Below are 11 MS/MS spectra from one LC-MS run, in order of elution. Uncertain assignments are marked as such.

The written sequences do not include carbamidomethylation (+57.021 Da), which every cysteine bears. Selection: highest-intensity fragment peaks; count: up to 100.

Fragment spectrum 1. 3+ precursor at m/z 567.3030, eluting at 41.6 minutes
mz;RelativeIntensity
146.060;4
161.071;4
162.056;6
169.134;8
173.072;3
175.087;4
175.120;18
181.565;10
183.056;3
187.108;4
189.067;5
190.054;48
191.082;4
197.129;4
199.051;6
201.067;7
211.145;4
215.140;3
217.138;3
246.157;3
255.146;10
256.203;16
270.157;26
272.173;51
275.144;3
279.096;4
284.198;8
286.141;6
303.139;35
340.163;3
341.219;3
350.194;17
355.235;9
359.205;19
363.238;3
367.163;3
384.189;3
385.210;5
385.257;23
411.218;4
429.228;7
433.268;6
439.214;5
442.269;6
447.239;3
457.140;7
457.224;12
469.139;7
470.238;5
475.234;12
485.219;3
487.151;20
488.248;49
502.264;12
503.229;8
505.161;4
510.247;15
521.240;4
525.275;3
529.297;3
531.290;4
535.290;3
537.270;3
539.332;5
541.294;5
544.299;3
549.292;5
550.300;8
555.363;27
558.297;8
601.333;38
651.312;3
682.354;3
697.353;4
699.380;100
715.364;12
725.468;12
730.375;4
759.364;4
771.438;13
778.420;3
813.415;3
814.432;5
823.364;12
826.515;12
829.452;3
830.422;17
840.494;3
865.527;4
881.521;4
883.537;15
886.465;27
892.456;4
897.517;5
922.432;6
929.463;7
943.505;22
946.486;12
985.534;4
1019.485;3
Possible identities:
1. K[+42.0106]LASSGEVDK[+42.0106]IESPR [90%]
Backbone bonds with an ion: 12 of 14
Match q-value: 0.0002
Ions assigned:
272.173 y2
488.248 y4
601.333 y5
886.465 y7
359.205 y3
175.120 y1
256.203 a2
771.438 y6
715.364 b7
255.146 y2-NH3
355.235 b3
284.198 b2
929.463 b9
286.141 internal GEV
442.269 b4
385.210 internal VDK[+42.0106]
470.238 y4-H2O
814.432 b8
985.534 y8
697.353 b7-H2O
529.297 b5

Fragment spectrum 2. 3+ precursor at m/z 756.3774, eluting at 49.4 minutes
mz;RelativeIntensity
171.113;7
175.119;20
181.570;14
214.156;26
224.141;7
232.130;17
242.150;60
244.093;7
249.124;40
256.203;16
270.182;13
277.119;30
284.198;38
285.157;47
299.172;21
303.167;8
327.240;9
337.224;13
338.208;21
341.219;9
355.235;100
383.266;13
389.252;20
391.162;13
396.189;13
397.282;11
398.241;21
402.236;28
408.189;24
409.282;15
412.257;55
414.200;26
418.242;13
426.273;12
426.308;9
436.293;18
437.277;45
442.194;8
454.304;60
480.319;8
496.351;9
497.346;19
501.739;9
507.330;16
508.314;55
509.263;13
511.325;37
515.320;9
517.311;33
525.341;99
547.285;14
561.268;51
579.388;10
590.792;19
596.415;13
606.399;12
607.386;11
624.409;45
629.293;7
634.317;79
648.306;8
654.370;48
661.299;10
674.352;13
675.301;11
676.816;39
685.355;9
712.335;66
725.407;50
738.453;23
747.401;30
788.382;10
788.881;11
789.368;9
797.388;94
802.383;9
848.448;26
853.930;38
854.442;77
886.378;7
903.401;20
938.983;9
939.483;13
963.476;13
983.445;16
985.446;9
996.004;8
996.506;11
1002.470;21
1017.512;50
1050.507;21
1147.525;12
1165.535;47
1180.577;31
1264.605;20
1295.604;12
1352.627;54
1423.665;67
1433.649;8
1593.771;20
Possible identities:
1. FENK[+42.0106]IK[+42.0106]AGDYYEAHQTLR [90%]
Backbone bonds with an ion: 15 of 17
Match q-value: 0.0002
Ions assigned:
355.235 internal IK[+42.0106]A
525.341 internal K[+42.0106]IK[+42.0106]A
797.388 y13++
854.442 y7
1423.665 y12
712.335 y12++
454.304 internal K[+42.0106]IK[+42.0106]
412.257 internal IK[+42.0106]AG
1352.627 y11
561.268 b4
1017.512 y8
725.407 y6
654.370 y5
249.124 a2
676.816 y11++
853.930 y14++
517.311 y4
1180.577 y9
277.119 b2
414.200 internal ENK[+42.0106]
299.172 internal K[+42.0106]AG
398.241 internal NK[+42.0106]I
389.252 y3
175.119 y1
1593.771 y13
590.792 y9++
674.352 b5
509.263 y8++
939.483 y15++ isotope
396.189 internal ENK[+42.0106]-H2O
391.162 b3
1295.604 y10
996.506 y16++ isotope
788.881 y13-NH3++
788.382 y13-H2O++
938.983 y15++
648.306 y10++
996.004 y16++
244.093 internal AGD

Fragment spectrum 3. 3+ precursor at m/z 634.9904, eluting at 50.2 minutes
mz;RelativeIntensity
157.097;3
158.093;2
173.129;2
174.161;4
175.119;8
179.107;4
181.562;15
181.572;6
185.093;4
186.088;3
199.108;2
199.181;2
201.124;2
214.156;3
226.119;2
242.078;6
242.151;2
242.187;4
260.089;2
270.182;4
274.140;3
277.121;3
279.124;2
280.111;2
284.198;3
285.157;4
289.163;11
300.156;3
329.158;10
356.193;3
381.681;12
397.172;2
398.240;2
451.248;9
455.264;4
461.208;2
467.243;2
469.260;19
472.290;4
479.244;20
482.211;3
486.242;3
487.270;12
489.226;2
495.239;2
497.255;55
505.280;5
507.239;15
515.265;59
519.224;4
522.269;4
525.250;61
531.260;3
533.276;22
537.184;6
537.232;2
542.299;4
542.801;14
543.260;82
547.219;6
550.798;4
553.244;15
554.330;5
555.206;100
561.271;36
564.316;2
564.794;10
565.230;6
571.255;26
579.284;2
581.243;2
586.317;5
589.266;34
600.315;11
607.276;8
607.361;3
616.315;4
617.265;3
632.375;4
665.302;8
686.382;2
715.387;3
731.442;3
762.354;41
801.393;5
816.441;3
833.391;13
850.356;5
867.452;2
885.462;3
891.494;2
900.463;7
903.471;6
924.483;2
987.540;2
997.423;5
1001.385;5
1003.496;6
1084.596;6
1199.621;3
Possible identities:
1. GQVKVCAVK[+100.0160]APGFGDNR [30%]
2. GQVK[+100.0160]VCAVKAPGFGDNR [10%]
Ions assigned under the best match:
762.354 y7
833.391 y8
381.681 y7++
289.163 y2
665.302 y6
175.119 y1
801.393 y14-NH3++
616.315 y11++
285.157 b3
186.088 b2
531.260 y9++
158.093 a2
461.208 y4

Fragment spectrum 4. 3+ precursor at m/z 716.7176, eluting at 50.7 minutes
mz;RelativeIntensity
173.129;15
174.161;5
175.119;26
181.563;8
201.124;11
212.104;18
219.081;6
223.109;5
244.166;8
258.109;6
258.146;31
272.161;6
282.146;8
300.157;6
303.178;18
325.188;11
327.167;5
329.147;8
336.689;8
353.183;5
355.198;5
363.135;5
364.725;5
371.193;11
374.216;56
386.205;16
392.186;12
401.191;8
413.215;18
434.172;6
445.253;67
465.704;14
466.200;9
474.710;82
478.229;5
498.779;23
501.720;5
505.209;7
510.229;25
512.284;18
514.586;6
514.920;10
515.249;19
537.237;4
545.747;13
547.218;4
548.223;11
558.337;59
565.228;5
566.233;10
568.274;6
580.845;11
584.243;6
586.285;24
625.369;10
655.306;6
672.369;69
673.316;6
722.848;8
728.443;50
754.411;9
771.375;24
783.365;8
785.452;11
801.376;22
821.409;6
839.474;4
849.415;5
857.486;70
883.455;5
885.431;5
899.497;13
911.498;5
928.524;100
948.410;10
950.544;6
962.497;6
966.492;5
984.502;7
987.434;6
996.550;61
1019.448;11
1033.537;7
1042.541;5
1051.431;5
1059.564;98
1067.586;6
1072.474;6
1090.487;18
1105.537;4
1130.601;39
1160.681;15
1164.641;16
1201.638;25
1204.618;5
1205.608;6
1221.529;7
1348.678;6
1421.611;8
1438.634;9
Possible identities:
1. NQK[+42.0106]VIEETPAPNLPEK[+42.0106]TR [90%]
Backbone bonds with an ion: 12 of 17
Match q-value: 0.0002
Ions assigned:
672.369 y5
996.550 y8
175.119 y1
498.779 y8++
512.284 b4
413.215 b3
1164.641 y10
899.497 y7
785.452 y6
625.369 b5
754.411 b6
336.689 y5++
984.502 b8
1067.586 y9
883.455 b7
966.492 b8-H2O

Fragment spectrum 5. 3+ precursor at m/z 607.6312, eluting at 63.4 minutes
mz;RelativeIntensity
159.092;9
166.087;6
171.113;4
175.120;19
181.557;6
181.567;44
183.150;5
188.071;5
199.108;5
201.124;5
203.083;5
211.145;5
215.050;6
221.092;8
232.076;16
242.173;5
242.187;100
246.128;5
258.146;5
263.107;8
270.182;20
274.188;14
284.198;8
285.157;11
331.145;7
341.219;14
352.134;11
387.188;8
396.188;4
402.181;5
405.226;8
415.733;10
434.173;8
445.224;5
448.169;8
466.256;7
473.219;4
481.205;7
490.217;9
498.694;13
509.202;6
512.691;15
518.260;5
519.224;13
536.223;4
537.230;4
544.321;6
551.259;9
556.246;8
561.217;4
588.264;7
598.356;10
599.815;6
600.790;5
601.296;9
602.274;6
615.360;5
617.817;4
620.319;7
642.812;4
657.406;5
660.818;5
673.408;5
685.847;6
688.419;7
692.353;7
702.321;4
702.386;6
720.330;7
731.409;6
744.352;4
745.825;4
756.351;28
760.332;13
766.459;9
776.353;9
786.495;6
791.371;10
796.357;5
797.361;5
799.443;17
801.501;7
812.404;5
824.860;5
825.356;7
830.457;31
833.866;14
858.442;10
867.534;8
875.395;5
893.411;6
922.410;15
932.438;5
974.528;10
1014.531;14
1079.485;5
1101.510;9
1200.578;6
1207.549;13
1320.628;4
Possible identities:
1. K[+42.0106]VACIGAWHPAHVM[+15.9949]W [95%]
Backbone bonds with an ion: 10 of 14
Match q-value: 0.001
Ions assigned:
242.187 a2
756.351 y6
270.182 b2
341.219 b3
1207.549 y10
352.134 y2
159.092 immonium W
776.353 y13++
405.226 internal PAHV
588.264 y4
692.353 y6-CH4SO
331.145 internal VAC
893.411 y7
685.847 b12++
402.181 internal ACIG
1079.485 y8
660.818 y11++
1320.628 y11
744.352 y13-CH4SO++
171.113 b3++

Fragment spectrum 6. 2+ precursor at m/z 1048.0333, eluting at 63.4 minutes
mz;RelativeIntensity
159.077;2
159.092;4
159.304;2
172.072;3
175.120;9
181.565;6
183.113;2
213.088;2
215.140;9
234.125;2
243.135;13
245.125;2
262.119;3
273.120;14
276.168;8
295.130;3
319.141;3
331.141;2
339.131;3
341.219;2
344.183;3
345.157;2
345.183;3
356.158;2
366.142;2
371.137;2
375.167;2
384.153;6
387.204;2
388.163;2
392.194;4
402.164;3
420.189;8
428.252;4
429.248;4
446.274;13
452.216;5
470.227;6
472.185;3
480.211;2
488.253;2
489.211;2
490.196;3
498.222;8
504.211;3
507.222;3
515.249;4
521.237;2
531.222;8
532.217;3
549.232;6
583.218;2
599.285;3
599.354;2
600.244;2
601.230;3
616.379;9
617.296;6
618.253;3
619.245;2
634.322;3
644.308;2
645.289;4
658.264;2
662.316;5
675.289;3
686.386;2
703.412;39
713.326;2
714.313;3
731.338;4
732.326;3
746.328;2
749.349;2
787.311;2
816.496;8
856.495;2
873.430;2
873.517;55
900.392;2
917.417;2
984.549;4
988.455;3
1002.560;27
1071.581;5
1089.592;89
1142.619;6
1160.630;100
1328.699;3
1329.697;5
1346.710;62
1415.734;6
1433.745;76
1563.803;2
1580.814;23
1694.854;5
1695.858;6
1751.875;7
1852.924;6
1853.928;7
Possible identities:
1. IETGNFSWASEGISK[+42.0106]K[+42.0106]TR [90%]
Backbone bonds with an ion: 16 of 17
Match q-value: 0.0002
Ions assigned:
1160.630 y10
1089.592 y9
1433.745 y12
1346.710 y11
873.517 y7
703.412 y5
1002.560 y8
1580.814 y13
273.120 internal TGN
446.274 y3
243.135 b2
616.379 y4
175.120 y1
215.140 a2
498.222 b5-NH3
420.189 internal TGNF
816.496 y6
276.168 y2
1853.928 y16 isotope
1751.875 y15
1415.734 y12-H2O
1695.858 y14 isotope
1142.619 y10-H2O
1852.924 y16
1071.581 y9-H2O
1694.854 y14
662.316 b6
1329.697 y11-H2O isotope
429.248 y3-NH3
731.338 b7-H2O
515.249 b5
159.092 immonium W
984.549 y8-H2O
428.252 internal SK[+42.0106]K[+42.0106]
645.289 b6-NH3
319.141 internal GNF
732.326 b7-NH3
1328.699 y11-H2O
262.119 internal NF
988.455 b9-H2O
344.183 b3
402.164 internal ETGN
634.322 a6
172.072 internal GN
234.125 internal NF-CO
686.386 y5-NH3
644.308 b6-H2O
599.354 y4-NH3
917.417 b8-H2O
749.349 b7
856.495 y7-NH3
159.077 internal TG
345.157 internal SWA
341.219 internal K[+42.0106]K[+42.0106]

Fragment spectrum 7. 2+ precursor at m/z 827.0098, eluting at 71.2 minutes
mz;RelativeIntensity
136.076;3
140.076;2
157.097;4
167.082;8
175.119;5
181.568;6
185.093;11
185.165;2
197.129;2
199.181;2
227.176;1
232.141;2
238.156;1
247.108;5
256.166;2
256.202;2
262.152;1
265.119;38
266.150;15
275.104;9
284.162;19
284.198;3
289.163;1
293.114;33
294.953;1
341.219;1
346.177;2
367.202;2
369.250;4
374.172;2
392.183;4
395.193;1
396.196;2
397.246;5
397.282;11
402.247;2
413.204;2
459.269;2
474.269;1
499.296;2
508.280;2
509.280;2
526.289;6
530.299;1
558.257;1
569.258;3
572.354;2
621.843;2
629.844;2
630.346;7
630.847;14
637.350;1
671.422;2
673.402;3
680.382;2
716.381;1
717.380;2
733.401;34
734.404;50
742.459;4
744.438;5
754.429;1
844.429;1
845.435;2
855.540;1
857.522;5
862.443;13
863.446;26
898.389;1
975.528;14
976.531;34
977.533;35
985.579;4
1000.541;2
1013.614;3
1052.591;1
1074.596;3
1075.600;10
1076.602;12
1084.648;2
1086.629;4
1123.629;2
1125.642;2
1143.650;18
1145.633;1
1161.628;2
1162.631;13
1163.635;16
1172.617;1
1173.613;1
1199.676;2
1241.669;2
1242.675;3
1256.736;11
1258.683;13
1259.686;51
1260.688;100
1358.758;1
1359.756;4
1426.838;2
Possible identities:
1. ILK[+42.0106]LGTQLATLK[+42.0106]NR [40%]
Ions assigned:
1143.650 y10
1256.736 y11
397.282 b3
744.438 y6
857.522 y7
175.119 y1
1086.629 y9
985.579 y8
673.402 y5
199.181 a2
1426.838 y12
459.269 y3
1125.642 y10-H2O
572.354 y4
289.163 y2
227.176 b2

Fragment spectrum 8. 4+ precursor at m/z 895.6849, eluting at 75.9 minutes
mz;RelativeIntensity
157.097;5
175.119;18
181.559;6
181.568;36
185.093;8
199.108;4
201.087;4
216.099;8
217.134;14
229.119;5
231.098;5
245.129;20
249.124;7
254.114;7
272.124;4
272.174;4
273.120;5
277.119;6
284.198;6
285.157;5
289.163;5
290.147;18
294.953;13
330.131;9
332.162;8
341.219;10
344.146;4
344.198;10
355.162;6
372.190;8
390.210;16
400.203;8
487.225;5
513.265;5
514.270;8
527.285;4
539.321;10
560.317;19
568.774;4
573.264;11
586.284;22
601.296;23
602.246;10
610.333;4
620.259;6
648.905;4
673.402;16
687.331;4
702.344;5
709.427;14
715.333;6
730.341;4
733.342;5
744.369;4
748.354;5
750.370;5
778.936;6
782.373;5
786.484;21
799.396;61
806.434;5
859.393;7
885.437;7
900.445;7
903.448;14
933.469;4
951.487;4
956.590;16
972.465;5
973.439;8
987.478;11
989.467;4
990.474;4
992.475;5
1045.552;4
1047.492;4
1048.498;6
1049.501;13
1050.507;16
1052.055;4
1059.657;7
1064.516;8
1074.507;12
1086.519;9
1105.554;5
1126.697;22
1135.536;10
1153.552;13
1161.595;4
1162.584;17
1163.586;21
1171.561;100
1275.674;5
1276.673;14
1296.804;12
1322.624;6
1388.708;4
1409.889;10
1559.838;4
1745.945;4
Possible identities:
1. EFLDDLK[+42.0106]SNSNK[+42.0106]SVTESSPFVPSSTPTPVDDR [40%]
Ions assigned:
1171.561 y11
799.396 y7
601.296 y5
586.284 y11++
245.129 internal PF
175.119 y1
290.147 y2
217.134 internal PF-CO
903.448 b7
1153.552 y11-H2O
1074.507 y10
987.478 y9
344.198 internal PFV
602.246 b5-H2O
1086.519 b9-H2O
330.131 internal VDD
372.190 b3-H2O
400.203 y7++
332.162 internal SPF
185.093 internal SP
900.445 y8
249.124 a2
254.114 internal SSP-H2O
885.437 b7-H2O
715.333 b6-H2O
277.119 b2
284.198 internal LK[+42.0106]
620.259 b5
231.098 internal TE
273.120 y2-NH3
782.373 y7-NH3
972.465 b8-H2O
487.225 b4-H2O
157.097 internal SP-CO
229.119 internal LD
285.157 internal NK[+42.0106]
702.344 y6
733.342 b6
344.146 internal LDD
272.124 internal SSP
199.108 internal TP
990.474 b8

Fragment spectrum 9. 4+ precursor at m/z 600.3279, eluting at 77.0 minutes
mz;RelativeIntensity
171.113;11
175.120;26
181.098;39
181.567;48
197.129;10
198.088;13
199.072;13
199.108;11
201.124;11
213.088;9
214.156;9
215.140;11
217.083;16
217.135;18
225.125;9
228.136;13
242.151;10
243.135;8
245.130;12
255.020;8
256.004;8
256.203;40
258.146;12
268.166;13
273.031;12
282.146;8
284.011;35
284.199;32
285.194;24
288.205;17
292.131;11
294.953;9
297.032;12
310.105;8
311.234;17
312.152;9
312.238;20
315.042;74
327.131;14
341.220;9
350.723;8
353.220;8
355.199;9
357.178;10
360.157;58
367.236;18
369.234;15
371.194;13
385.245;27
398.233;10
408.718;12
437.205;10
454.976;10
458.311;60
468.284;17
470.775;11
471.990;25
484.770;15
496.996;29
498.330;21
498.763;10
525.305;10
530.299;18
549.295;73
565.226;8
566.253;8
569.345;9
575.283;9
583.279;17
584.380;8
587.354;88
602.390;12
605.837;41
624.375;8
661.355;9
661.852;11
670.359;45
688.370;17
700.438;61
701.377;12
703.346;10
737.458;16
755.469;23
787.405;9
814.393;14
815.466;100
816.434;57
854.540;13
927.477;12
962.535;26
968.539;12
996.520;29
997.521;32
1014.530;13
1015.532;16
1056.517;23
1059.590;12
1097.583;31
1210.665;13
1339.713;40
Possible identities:
1. K[+42.0106]LTCRPGLELEPFDLEK[+42.0106]IR [85%]
Backbone bonds with an ion: 14 of 18
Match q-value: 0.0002
Ions assigned:
815.466 y6
587.354 y4
549.295 b9++
700.438 y5
458.311 y3
360.157 internal PFD
670.359 b11++
605.837 b10++
1339.713 b11
256.203 a2
284.199 b2
1097.583 b9
385.245 b3
175.120 y1
962.535 y7
367.236 b3-H2O
217.135 internal PF-CO
530.299 y8++
288.205 y2
484.770 b8++
1210.665 b10
268.166 internal PGL
968.539 b8
1059.590 y8
245.130 internal PF
701.377 b5
215.140 internal LT
171.113 internal GL
661.852 b11-H2O++ isotope
197.129 internal LT-H2O
661.355 b11-H2O++
225.125 internal LE-H2O
569.345 y4-H2O
350.723 y5++
243.135 internal LE

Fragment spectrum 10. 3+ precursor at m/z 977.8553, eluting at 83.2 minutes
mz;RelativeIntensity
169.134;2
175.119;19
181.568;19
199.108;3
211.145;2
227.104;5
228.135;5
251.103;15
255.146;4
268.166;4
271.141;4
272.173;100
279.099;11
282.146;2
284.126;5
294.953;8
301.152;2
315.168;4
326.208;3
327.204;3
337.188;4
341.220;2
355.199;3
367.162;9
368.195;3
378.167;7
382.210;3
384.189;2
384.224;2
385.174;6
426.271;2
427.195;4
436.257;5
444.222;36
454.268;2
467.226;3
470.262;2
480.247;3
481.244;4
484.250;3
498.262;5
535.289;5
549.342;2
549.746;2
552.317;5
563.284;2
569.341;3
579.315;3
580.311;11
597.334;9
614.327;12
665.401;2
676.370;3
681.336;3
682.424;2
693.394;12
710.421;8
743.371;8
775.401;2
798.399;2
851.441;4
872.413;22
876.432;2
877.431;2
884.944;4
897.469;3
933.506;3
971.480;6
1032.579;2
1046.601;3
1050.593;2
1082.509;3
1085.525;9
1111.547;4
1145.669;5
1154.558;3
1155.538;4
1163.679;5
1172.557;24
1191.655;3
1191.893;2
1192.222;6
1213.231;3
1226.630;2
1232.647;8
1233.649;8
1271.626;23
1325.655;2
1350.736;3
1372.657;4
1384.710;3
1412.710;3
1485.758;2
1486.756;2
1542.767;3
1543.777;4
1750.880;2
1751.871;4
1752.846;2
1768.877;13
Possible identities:
1. LNVGNVLPLGSVPEGTIVSNVEEK[+42.0106]PGDR [99%]
Backbone bonds with an ion: 18 of 27
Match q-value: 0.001
Ions assigned:
444.222 y4
1172.557 y10
1271.626 y11
872.413 y7
175.119 y1
1768.877 y16
614.327 y5
693.394 b7-NH3
580.311 b6-NH3
597.334 b6
1085.525 y9
710.421 b7
743.371 y6
971.480 y8
385.174 internal PEGT
228.135 b2
227.104 internal PE
284.126 internal PEG
1163.679 b12
1145.669 b12-H2O
481.244 b5-NH3
271.141 internal NVG
427.195 y4-NH3
884.944 y16++
268.166 internal K[+42.0106]P
1155.538 y10-NH3
1751.871 y16-H2O isotope
1543.777 y14 isotope
327.204 b3
355.199 internal PLGS
199.108 internal PE-CO
569.341 a6
1542.767 y14
1046.601 b11-H2O
1384.710 y12
682.424 a7
1486.756 y13 isotope
301.152 internal VSN
454.268 internal PLGSV
211.145 internal LP
1485.758 y13
1750.880 y16-H2O
876.432 y16-NH3++
384.224 b4

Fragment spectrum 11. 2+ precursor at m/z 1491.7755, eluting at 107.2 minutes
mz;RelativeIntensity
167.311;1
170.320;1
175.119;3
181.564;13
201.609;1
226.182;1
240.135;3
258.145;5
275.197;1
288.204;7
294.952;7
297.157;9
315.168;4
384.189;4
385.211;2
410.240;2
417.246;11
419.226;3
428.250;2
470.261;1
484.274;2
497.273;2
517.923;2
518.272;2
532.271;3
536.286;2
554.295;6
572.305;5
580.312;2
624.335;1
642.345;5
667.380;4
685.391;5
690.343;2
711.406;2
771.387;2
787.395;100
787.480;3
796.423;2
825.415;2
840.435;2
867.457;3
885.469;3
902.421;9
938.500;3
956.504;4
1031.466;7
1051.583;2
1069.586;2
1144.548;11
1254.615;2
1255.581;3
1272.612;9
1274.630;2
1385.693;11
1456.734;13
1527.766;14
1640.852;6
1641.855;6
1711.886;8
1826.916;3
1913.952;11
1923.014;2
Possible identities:
1. GSK[+42.0106]SK[+42.0106]IEAALSDALAALQIEDPSADELR [90%]
Backbone bonds with an ion: 22 of 27
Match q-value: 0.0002
Ions assigned:
787.395 y7
1527.766 y14
1456.734 y13
1385.693 y12
1144.548 y10
417.246 y3
1913.952 y18
902.421 y8
1272.612 y11
297.157 b3-H2O
1711.886 y16
1031.466 y9
288.204 y2
1641.855 y15 isotope
554.295 b5-H2O
1640.852 y15
258.145 internal SK[+42.0106]
685.391 b6
572.305 b5
956.504 b9
384.189 b4-H2O
667.380 b6-H2O
315.168 b3
938.500 b9-H2O
885.469 b8
532.271 y4
1826.916 y17
1255.581 y11-NH3
867.457 b8-H2O
240.135 internal SK[+42.0106]-H2O
175.119 y1
1051.583 b10-H2O
410.240 internal K[+42.0106]SK[+42.0106]-H2O
1069.586 b10
385.211 internal IEAA
484.274 internal K[+42.0106]IEA
796.423 b7-H2O
428.250 internal K[+42.0106]SK[+42.0106]
690.343 y6
1254.615 b12-NH3

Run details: Sample organism: Saccharomyces cerevisiae. Sample conditions: material: cells; medium: medium lacking leucine and uracil. Protease used: trypsin. Instrument: Orbitrap Eclipse, HCD.